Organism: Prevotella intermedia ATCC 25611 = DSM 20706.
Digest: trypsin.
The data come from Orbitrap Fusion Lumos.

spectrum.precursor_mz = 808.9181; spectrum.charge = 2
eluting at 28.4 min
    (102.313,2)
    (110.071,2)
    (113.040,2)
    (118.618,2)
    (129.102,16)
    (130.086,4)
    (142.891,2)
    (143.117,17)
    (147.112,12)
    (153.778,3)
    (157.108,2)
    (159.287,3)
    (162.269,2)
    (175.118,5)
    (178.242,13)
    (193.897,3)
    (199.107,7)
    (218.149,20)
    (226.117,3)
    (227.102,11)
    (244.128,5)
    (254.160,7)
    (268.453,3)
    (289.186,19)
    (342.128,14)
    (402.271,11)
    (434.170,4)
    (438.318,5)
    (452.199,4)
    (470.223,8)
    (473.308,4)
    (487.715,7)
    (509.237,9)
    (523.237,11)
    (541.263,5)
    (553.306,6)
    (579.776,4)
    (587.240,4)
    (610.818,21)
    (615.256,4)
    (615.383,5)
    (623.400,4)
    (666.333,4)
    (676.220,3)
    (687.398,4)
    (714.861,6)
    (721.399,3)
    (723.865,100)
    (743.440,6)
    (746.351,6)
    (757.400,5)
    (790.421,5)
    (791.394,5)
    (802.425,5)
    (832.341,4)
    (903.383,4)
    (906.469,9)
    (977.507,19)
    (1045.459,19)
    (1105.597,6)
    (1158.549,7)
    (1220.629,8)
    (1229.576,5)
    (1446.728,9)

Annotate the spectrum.
147.112 y1
218.149 y2
289.186 y3
402.271 y4
473.308 y5
615.383 y7
743.440 y8
906.469 y9
977.507 y10
1105.597 y11
553.306 y11 2+
1220.629 y12
610.818 y12 2+
1446.728 y14
723.865 y14 2+
129.102 y1-H2O
130.086 y1-NH3
666.333 y13-H2O 2+
714.861 y14-H2O 2+
143.117 a2
199.107 PE-CO internal
227.102 PE internal
244.128 DK internal
342.128 PED internal
434.170 AM(diox)QA internal
470.223 PEDK internal
541.263 PEDKA internal

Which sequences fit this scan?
{"GIPEDKAM(diox)QAAAIAAK": "90%"}

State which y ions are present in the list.
y1, y2, y3, y4, y5, y7, y8, y9, y10, y11, y12 and y14.

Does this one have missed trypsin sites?
The count is 1, after K6.

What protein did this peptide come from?
TonB-dependent receptor (CLI71_08010, A0A2A6EEY0), residues 421 to 436 (other genes whose proteins hold it: 10).

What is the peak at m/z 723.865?
The peak at m/z 723.865 is y14 2+: the last 14 residues (PEDKAMQAAAIAAK), charge 2+.